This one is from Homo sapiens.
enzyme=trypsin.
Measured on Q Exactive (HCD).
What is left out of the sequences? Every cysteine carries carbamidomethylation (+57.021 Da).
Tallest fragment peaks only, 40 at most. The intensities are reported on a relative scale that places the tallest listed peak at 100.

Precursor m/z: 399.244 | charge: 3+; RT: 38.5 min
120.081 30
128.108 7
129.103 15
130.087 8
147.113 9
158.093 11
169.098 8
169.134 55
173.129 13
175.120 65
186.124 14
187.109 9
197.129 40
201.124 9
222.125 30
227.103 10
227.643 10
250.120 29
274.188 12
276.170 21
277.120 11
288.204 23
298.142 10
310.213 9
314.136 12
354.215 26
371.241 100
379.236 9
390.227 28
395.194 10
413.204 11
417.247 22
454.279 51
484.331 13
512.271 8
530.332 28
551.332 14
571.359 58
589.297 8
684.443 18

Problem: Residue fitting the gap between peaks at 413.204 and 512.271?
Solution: The spacing of 99.067 matches valine (V), whose residue mass is 99.068.

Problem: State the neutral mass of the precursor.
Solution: (m/z − 1.00728) × 3 = 1194.710 Da.

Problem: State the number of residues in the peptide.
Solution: It contains 11 residues.

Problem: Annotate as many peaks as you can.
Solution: 175.120 (y1 +R) | 274.188 (y2 +V) | 371.241 (y3 +P) | 186.124 (y3(2+)) | 484.331 (y4 +L) | 571.359 (y5 +S) | 684.443 (y6 +L) | 187.109 (b2 +VS) | 413.204 (b4 +EP) | 512.271 (b5 +V) | 158.093 (y1-NH3) | 354.215 (y3-NH3) | 169.098 (b2-H2O) | 298.142 (b3-H2O) | 395.194 (b4-H2O) | 169.134 (internal-PV-CO) | 173.129 (internal-LS-CO) | 197.129 (internal-PV) | 201.124 (internal-LS) | 227.103 (internal-EP) | 310.213 (internal-PVL) | 314.136 (internal-SEP)

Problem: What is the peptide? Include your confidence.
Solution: {"VSEPVLSLPVR": "99%"}

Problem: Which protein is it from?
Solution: RNA demethylase ALKBH5 (ALKBH5, Q6P6C2), residues 239 to 249.